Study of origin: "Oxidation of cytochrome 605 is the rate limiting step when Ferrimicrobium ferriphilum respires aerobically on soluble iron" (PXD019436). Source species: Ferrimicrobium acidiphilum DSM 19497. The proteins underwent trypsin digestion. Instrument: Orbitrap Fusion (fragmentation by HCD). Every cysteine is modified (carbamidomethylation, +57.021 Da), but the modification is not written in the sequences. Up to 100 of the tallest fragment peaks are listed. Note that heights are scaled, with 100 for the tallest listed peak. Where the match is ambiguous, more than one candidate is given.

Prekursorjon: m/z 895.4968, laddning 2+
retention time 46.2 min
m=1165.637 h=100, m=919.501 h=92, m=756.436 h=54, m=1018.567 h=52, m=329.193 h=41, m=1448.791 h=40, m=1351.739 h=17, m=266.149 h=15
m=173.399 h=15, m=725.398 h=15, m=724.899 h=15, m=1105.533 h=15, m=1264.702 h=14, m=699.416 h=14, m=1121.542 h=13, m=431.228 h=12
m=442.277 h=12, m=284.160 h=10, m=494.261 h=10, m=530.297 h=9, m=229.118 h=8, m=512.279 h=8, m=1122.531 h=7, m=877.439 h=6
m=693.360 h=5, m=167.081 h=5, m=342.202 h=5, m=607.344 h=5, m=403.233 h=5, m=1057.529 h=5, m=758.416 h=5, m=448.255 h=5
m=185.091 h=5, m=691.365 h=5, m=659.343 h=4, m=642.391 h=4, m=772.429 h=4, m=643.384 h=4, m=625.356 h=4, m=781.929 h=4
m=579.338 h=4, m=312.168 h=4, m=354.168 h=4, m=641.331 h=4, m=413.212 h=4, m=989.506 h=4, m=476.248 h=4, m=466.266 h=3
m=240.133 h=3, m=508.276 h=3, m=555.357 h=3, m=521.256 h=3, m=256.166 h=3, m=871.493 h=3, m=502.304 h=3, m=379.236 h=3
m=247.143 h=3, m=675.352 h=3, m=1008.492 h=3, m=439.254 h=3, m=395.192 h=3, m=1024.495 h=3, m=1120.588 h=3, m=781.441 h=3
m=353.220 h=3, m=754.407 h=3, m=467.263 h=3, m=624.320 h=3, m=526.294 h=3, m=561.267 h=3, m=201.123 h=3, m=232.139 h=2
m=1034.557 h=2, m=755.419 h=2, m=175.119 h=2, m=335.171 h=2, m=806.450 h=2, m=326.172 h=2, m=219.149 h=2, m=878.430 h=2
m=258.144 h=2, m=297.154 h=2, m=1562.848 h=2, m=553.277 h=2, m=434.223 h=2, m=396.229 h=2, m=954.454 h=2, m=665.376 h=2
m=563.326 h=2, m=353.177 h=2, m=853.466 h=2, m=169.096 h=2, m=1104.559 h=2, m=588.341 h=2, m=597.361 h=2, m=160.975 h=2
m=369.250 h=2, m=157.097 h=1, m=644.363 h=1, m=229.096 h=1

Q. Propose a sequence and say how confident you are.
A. LDLPSVFVYGGSILPGR
Confidence: secure, 99%
Other candidates: n/a

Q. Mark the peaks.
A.
157.097 → internal PS-CO
167.081 → internal PS-H2O
175.119 → y1
185.091 → internal PS
201.123 → a2
219.149 → internal VF-CO
229.118 → b2
232.139 → y2
240.133 → internal GSI-H2O
247.143 → internal VF
258.144 → internal GSI
266.149 → internal PSV-H2O
284.160 → internal PSV
312.168 → y3-NH3
326.172 → internal DLP
329.193 → y3
342.202 → b3
431.228 → internal PSVF
439.254 → b4
442.277 → y4
508.276 → b5-H2O
530.297 → internal PSVFV
555.357 → y5
597.361 → a6
607.344 → b6-H2O
625.356 → b6
642.391 → y6
693.360 → internal PSVFVY
699.416 → y7
724.899 → y14++
725.398 → y14++ iso1
754.407 → b7-H2O
756.436 → y8
772.429 → b7
781.441 → y15++
871.493 → b8
919.501 → y9
1018.567 → y10
1034.557 → b9
1165.637 → y11
1264.702 → y12
1351.739 → y13
1448.791 → y14

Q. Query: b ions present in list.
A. b2, b3, b4, b6, b7, b8 and b9.

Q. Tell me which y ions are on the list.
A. y1, y2, y3, y4, y5, y6, y7, y8, y9, y10, y11, y12, y13, y14 and y15.

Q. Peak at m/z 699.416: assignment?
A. Peak m/z 699.416 -> y7: the last 7 residues (GSILPGR), charge 1+.